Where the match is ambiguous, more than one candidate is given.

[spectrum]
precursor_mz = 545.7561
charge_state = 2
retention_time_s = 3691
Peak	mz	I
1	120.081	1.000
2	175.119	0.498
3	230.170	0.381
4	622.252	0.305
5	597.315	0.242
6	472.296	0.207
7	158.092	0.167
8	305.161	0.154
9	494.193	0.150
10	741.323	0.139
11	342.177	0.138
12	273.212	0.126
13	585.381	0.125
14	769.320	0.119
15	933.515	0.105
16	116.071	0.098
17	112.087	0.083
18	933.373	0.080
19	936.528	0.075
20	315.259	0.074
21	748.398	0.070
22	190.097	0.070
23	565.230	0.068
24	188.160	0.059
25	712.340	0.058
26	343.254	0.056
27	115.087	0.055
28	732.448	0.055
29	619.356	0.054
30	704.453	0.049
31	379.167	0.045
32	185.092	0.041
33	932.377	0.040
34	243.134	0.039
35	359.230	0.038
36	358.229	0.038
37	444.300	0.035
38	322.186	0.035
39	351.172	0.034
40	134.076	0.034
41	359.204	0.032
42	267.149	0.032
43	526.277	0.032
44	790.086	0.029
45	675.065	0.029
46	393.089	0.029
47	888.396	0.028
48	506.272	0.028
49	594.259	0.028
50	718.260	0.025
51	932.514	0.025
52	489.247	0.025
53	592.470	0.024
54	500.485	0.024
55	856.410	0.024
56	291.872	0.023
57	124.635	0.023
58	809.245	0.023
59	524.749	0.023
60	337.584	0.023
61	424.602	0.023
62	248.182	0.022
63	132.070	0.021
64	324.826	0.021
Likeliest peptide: (tmt)-C(mmts)DAGFFR
Confidence: 99%
Not ruled out: none found
Formula: C45[13C]4H72N11[15N]O12S2
Matched intensity: 60%
Backbone bonds with an ion: 6 of 6
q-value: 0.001
Protein: Laminin subunit alpha-4 (LAMA4, G1SXN3)
Residues: 67-73
Taxon: Oryctolagus cuniculus
Residues the ladder does not order: none
Peak identities: immonium F 120.081, y1 175.119, intact tag 230.170, b4 622.252, y5 597.315, y1-NH3 158.092, y2-NH3 305.161, b2 494.193, a5 741.323, b5 769.320, immonium R-NH3 112.087, b3 565.230, y6 712.340, b1 379.167, y2 322.186, a1 351.172, y4 526.277, a4 594.259

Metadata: Species of origin: Oryctolagus cuniculus. Protease used: trypsin. Tandem mass spectra were obtained on Q Exactive by means of HCD fragmentation.